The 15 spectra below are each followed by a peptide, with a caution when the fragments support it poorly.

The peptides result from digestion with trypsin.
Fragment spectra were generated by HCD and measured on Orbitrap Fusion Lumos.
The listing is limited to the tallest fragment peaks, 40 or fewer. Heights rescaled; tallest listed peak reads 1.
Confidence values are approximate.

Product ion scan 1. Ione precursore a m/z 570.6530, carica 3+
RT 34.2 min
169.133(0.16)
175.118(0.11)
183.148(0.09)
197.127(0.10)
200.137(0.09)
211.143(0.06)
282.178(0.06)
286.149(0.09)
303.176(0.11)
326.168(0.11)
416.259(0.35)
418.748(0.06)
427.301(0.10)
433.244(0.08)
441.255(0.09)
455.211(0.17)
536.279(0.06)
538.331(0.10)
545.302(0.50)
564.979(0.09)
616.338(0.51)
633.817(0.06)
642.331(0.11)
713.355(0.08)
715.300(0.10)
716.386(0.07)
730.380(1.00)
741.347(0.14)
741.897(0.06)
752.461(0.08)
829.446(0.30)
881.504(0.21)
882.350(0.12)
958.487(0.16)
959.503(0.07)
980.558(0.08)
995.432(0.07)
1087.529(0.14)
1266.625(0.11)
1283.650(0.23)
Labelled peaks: internal PV-CO = 169.13; y1 = 175.12; internal PV = 197.13; internal AK = 200.14; b2-NH3 = 211.14; b3-NH3 = 282.18; y2-NH3 = 286.15; y2 = 303.18; internal PVE = 326.17; y3 = 416.26; b4 = 427.30; b8^2+ = 441.26; internal PVEE = 455.21; y4 = 545.30; precursor-NH3^3+ = 564.98; y5 = 616.34; y11-NH3^2+ = 633.82; y11^2+ = 642.33; y6-NH3 = 713.36; y6 = 730.38; y13^2+ = 741.90; b7 = 752.46; y7 = 829.45; b8 = 881.50; y8 = 958.49; y9 = 1087.53; y11-NH3 = 1266.63; y11 = 1283.65
ID: KVAKPVEEVNAEIQR - 99%
Modified residues: none; Neutral mass: 1708.937 Da

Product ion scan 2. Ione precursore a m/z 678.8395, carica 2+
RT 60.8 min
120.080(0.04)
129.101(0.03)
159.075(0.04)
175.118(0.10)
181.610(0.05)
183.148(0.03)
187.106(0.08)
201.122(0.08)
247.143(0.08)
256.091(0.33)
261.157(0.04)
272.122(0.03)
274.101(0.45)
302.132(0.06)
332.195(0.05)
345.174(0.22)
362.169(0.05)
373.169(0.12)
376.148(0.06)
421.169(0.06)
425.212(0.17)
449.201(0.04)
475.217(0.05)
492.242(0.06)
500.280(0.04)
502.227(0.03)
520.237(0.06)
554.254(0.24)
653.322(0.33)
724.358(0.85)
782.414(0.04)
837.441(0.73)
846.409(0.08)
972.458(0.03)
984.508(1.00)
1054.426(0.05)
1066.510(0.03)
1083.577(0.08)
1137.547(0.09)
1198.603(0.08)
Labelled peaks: immonium F = 120.08; b2 = 159.08; y1 = 175.12; internal VF = 247.14; b3-H2O = 256.09; internal FL = 261.16; b3 = 274.10; internal SDV = 302.13; internal FLA = 332.20; a4 = 345.17; internal DVF = 362.17; b4 = 373.17; y3 = 425.21; internal SDVF = 449.20; a5 = 492.24; b5-H2O = 502.23; b5 = 520.24; y4 = 554.25; y5 = 653.32; y6 = 724.36; y7 = 837.44; y8 = 984.51; y9 = 1083.58; y10 = 1198.60
ID: ASDVFLAVESYR - 99%
Modified residues: none; Neutral mass: 1355.664 Da

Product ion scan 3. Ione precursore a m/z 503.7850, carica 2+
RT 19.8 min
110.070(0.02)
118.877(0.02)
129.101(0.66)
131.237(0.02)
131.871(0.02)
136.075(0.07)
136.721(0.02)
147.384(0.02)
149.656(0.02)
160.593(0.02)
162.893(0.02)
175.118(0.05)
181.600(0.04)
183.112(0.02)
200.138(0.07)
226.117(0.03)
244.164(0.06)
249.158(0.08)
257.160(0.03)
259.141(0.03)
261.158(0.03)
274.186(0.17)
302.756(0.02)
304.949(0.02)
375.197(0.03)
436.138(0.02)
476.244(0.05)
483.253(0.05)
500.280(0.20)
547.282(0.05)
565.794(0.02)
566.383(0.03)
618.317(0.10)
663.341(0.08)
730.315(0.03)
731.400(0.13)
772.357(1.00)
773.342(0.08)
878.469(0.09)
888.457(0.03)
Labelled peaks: y1-H2O = 129.10; b5-H2O^2+ = 257.16; b2-NH3 = 259.14; y2 = 261.16; y3 = 375.20; y4 = 476.24; y5 = 547.28; y6 = 618.32; y7 = 731.40; y8 = 878.47
ID: KFLAATNNK - 99%
Modified residues: none; Neutral mass: 1005.555 Da

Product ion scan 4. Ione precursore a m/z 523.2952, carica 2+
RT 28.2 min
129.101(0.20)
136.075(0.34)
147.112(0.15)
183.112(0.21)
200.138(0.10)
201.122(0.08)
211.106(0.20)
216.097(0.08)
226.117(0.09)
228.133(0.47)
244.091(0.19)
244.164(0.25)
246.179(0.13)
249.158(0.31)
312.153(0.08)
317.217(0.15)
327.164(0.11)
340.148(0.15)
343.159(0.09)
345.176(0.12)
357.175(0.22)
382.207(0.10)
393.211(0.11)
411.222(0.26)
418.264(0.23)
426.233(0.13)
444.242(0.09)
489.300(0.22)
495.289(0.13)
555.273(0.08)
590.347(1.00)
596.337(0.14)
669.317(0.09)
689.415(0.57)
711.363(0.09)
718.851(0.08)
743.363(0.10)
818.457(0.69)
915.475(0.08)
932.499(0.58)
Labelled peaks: y1-H2O = 129.10; y1 = 147.11; internal VT-H2O = 183.11; a2 = 200.14; internal VT = 201.12; b2-NH3 = 211.11; internal NE-CO = 216.10; b2 = 228.13; internal NE = 244.09; y2 = 246.18; y3 = 317.22; b3-NH3 = 340.15; internal NEV = 343.16; internal TATA = 345.18; b3 = 357.18; y4 = 418.26; y5 = 489.30; y6 = 590.35; y7 = 689.42; b7-H2O = 711.36; y8 = 818.46; y9-NH3 = 915.48; y9 = 932.50
ID: INEVTATAVK - 99%
Modified residues: none; Neutral mass: 1044.576 Da

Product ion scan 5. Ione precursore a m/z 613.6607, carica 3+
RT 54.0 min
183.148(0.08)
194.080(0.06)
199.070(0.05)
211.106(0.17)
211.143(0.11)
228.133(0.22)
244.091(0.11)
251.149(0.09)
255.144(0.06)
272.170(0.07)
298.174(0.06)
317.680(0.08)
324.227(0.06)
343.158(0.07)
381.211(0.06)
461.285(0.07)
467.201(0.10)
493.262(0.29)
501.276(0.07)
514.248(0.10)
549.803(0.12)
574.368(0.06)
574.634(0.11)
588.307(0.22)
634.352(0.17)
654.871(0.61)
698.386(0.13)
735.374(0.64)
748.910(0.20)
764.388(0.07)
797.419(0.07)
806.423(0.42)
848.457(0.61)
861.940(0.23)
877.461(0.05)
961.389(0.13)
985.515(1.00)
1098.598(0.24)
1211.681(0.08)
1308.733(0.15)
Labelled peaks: internal PL-CO = 183.15; b2-NH3 = 211.11; internal PL = 211.14; b2 = 228.13; internal QD = 244.09; internal IH = 251.15; y2-NH3 = 255.14; y2 = 272.17; internal SPL = 298.17; internal PLI = 324.23; b3 = 343.16; internal PLIH = 461.29; y8^2+ = 493.26; y4 = 501.28; y9^2+ = 549.80; internal PLIHL = 574.37; y5 = 588.31; y11^2+ = 654.87; y12^2+ = 698.39; y6 = 735.37; y13^2+ = 748.91; y14-H2O^2+ = 797.42; y14^2+ = 806.42; y7 = 848.46; y15-NH3^2+ = 861.94; y8 = 985.52; y9 = 1098.60; y10 = 1211.68; y11 = 1308.73
ID: VQDTSPLIHLFSTQPR - 99%
Modified residues: none; Neutral mass: 1837.960 Da

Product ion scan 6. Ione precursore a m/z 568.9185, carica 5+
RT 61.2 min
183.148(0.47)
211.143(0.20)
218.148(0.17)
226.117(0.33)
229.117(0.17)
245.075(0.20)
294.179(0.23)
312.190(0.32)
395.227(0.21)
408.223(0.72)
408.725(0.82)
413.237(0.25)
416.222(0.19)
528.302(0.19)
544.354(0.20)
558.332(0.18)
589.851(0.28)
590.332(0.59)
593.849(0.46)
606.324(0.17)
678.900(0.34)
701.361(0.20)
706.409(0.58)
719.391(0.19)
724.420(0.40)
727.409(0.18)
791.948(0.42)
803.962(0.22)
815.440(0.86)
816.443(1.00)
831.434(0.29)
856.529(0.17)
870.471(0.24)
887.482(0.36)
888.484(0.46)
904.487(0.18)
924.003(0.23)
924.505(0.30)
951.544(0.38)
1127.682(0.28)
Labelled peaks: b2 = 229.12; y4 = 544.35; y7 = 856.53; y17^2+ = 951.54; y10 = 1127.68
ID: IDEVVVFHPLGEQHIASIAQIQLKR - 60%
Neutral mass: 2839.556 Da

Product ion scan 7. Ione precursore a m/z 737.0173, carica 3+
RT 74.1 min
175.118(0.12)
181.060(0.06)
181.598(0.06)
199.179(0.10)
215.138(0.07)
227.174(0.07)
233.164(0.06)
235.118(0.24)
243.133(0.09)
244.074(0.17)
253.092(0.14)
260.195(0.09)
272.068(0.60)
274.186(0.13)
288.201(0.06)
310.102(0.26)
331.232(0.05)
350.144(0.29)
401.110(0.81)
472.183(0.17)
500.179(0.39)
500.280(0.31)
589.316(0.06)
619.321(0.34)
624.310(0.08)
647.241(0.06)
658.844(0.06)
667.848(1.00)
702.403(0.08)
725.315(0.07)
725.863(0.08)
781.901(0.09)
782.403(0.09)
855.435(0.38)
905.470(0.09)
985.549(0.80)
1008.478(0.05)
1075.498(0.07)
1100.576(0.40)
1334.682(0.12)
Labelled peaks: internal IE-CO = 215.14; internal PH = 235.12; internal IE = 243.13; a2 = 244.07; internal HD = 253.09; y2 = 260.20; b2 = 272.07; y3 = 331.23; internal DPH = 350.14; b3 = 401.11; a4 = 472.18; b4 = 500.18; y5 = 589.32; y11^2+ = 619.32; b5 = 647.24; y12-H2O^2+ = 658.84; y12^2+ = 667.85; y6 = 702.40; y14^2+ = 781.90; y14^2+ isotope = 782.40; y15^2+ = 855.44; y9 = 985.55; y10 = 1100.58; y12 = 1334.68
ID: (pyro)-QC(cam)EVFLDPHDPSVIEEALK - 99%
Modified residues: cyclisation to pyroglutamate on the N-terminus and carbamidomethylation on C2; Neutral mass: 2208.030 Da

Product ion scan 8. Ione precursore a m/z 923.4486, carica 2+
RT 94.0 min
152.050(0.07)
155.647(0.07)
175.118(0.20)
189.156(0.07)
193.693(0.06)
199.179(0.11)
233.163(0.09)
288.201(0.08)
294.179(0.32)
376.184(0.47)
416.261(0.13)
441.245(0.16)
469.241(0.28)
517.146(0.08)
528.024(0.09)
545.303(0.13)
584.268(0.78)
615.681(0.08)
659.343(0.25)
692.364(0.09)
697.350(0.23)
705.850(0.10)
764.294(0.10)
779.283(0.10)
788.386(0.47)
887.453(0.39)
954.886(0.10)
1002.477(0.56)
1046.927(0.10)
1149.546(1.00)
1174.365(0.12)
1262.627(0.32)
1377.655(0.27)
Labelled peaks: y1 = 175.12; a3 = 294.18; internal IFD = 376.18; y3 = 416.26; a4 = 441.25; b4 = 469.24; y4 = 545.30; b5 = 584.27; y5 = 659.34; b6 = 697.35; y6 = 788.39; y7 = 887.45; y8 = 1002.48; y9 = 1149.55; y10 = 1262.63; y11 = 1377.66
ID: (pyro)-QPIFDLFDVENEIQR - 99%
Modified residues: cyclisation to pyroglutamate on the N-terminus; Neutral mass: 1844.883 Da

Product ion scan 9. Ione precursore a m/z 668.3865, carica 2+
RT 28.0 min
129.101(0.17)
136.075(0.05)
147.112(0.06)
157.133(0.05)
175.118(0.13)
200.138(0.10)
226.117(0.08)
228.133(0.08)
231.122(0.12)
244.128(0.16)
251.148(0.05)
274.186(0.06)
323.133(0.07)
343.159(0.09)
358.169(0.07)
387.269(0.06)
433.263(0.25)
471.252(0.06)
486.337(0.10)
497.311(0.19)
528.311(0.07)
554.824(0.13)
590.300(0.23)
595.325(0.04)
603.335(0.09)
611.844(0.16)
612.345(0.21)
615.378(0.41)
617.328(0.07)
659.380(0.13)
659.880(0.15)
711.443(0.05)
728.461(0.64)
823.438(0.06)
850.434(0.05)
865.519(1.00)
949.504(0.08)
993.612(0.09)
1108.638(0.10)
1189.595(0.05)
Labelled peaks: y1 = 175.12; a2 = 200.14; b2 = 228.13; internal DK = 244.13; internal HI = 251.15; y2 = 274.19; b3 = 343.16; internal NDK = 358.17; y3 = 387.27; y7^2+ = 433.26; b4 = 471.25; y4 = 486.34; y8^2+ = 497.31; y9^2+ = 554.82; b5-H2O = 590.30; y10-NH3^2+ = 603.34; y10^2+ = 611.84; y10^2+ isotope = 612.35; y5 = 615.38; precursor-H2O^2+ = 659.38; precursor-NH3^2+ = 659.88; y6 = 728.46; b7 = 850.43; y7 = 865.52; b8 = 949.50; y8 = 993.61; y9 = 1108.64
ID: INDKHIEVIVR - 99%
Modified residues: none; Neutral mass: 1334.758 Da

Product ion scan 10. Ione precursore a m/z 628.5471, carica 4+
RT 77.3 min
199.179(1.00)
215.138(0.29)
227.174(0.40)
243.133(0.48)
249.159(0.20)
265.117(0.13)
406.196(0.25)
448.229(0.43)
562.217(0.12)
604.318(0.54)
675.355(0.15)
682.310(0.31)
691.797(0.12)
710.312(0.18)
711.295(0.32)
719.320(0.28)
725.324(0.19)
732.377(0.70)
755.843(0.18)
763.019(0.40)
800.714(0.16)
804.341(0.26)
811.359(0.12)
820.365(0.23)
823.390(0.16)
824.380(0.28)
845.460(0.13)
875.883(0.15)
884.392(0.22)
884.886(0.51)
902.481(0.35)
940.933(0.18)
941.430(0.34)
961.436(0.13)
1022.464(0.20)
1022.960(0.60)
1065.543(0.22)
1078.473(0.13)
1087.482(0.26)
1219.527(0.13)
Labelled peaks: y3 = 448.23; b5 = 562.22; y5 = 604.32; y6 = 675.36; y7 = 732.38; b7 = 804.34; y8 = 845.46; y9 = 902.48; y10 = 1065.54
ID: TMEEALELANDTQYGLGAGVWSR - 90%
Modified residues: none; Neutral mass: 2510.159 Da

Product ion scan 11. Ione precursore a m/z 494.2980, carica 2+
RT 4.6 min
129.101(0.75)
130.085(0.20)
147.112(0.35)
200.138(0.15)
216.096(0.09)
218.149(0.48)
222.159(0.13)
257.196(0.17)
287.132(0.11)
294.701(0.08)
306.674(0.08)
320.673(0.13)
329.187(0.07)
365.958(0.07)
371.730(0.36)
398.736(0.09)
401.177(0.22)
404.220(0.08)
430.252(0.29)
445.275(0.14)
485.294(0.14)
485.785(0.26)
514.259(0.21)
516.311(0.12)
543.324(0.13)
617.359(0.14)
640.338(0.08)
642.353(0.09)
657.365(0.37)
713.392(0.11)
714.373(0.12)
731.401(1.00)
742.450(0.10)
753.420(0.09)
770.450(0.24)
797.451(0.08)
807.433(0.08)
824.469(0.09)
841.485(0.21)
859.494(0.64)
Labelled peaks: y1-H2O = 129.10; y1-NH3 = 130.09; y1 = 147.11; y2-H2O = 200.14; internal NT = 216.10; y2 = 218.15; b2 = 257.20; internal NTA = 287.13; b6-NH3^2+ = 320.67; b6^2+ = 329.19; internal NTAN = 401.18; y8^2+ = 430.25; y4 = 445.28; precursor-H2O^2+ = 485.29; precursor-NH3^2+ = 485.79; y5 = 516.31; b5 = 543.32; y6 = 617.36; b6-NH3 = 640.34; b6 = 657.37; y7-H2O = 713.39; y7-NH3 = 714.37; y7 = 731.40; a7 = 742.45; b7-NH3 = 753.42; b7 = 770.45; b8 = 841.49; y8 = 859.49
ID: KKNTANIAK - 99%
Modified residues: none; Neutral mass: 986.581 Da

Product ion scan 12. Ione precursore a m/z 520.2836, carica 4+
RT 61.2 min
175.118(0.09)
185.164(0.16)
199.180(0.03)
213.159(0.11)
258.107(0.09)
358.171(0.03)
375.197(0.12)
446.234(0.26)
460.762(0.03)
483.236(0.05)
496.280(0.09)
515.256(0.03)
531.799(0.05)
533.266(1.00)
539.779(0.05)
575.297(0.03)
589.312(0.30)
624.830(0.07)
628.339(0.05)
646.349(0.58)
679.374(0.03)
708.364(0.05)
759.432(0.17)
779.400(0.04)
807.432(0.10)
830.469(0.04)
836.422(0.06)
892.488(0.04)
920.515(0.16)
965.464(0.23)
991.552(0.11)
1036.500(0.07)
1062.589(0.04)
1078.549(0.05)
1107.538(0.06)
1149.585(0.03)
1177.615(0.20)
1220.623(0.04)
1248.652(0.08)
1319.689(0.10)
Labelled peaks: y1 = 175.12; a2 = 185.16; b2 = 213.16; internal AAD = 258.11; y3-NH3 = 358.17; y3 = 375.20; y4 = 446.23; b9^2+ = 460.76; b10^2+ = 496.28; y5-H2O = 515.26; b11^2+ = 531.80; y5 = 533.27; b12^2+ = 589.31; b13^2+ = 624.83; y6-H2O = 628.34; y6 = 646.35; b6 = 679.37; y7 = 759.43; b8 = 807.43; y8 = 830.47; b9 = 920.52; b10 = 991.55; b11 = 1062.59; b12 = 1177.62; b13 = 1248.65; b14 = 1319.69
ID: VLESLHGALAADAALLSAAER - 99%
Modified residues: none; Neutral mass: 2077.105 Da

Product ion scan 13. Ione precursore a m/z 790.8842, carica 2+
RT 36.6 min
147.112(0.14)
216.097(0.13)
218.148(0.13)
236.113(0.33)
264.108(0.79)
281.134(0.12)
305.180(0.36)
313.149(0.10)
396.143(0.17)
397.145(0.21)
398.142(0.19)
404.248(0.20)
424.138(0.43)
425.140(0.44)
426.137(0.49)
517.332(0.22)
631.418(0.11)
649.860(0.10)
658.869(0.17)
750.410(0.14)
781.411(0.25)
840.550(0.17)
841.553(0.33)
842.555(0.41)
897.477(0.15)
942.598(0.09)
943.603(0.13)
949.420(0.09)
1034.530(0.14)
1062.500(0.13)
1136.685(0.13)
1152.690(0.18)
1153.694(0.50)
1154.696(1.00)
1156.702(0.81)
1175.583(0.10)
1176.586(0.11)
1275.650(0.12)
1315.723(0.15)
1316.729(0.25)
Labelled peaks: y1 = 147.11; b2 = 216.10; y2 = 218.15; y7 = 750.41; y8 = 897.48; y9 = 1034.53
ID: SQETTHFGFQTVAK - 90%
Modified residues: none; Neutral mass: 1579.754 Da

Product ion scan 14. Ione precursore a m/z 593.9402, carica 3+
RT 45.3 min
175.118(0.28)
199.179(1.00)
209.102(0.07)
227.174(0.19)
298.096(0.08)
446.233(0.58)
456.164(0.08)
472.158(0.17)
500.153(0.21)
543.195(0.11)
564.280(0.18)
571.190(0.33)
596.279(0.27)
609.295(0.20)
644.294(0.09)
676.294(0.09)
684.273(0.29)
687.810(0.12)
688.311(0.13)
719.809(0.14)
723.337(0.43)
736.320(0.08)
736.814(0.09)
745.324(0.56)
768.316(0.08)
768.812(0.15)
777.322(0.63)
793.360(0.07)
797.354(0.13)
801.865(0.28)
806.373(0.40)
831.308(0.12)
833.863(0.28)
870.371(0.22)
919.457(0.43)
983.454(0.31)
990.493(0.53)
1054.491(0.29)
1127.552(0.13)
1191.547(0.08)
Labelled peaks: y1 = 175.12; a2 = 199.18; internal HA = 209.10; b2 = 227.17; internal C(cam)H = 298.10; y4 = 446.23; internal SC(cam)HA = 456.16; internal DSC(cam)H = 500.15; y10-CH4SO^2+ = 564.28; y10^2+ = 596.28; y5 = 609.30; y11-CH4SO^2+ = 644.29; y11^2+ = 676.29; y12-CH4SO^2+ = 687.81; y12-CH4SO^2+ isotope = 688.31; y12^2+ = 719.81; y6 = 723.34; y13-CH4SO^2+ = 745.32; y13-H2O^2+ = 768.32; y13-NH3^2+ = 768.81; y13^2+ = 777.32; b7 = 797.35; y14-CH4SO^2+ = 801.87; y7-CH4SO = 806.37; y14^2+ = 833.86; y7 = 870.37; y8-CH4SO = 919.46; y8 = 983.45; y9-CH4SO = 990.49; y9 = 1054.49; y10-CH4SO = 1127.55; y10 = 1191.55
ID: LLDSC(cam)HALM(ox)NYGVDR - 99%
Modified residues: carbamidomethylation on C5 and oxidation on M9; Neutral mass: 1778.799 Da

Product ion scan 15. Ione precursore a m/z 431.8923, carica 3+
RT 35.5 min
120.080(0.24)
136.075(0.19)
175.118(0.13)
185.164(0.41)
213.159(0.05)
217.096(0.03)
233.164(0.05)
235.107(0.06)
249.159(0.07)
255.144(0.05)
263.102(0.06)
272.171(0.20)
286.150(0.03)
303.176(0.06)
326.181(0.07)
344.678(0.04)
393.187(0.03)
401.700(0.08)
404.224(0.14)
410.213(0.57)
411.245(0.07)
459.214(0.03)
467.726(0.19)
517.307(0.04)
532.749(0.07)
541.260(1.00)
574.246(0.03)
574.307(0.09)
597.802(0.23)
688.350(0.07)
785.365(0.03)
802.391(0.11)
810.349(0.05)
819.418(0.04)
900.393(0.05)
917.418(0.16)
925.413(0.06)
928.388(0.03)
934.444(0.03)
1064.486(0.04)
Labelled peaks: immonium F = 120.08; immonium Y = 136.08; y1 = 175.12; a2 = 185.16; b2 = 213.16; internal FD-CO = 235.11; y2-NH3 = 255.14; internal FD = 263.10; y2 = 272.17; y5-NH3^2+ = 344.68; y6-NH3^2+ = 401.70; y6^2+ = 410.21; y3-NH3 = 411.25; y7-NH3^2+ = 459.21; y7^2+ = 467.73; y8-NH3^2+ = 532.75; y8^2+ = 541.26; y4-NH3 = 574.31; y9^2+ = 597.80; y5-NH3 = 688.35; y6-NH3 = 802.39; y6 = 819.42; y7-NH3 = 917.42; y7 = 934.44; y8-NH3 = 1064.49
ID: VIFDNNYRPR - 99%
Modified residues: none; Neutral mass: 1292.655 Da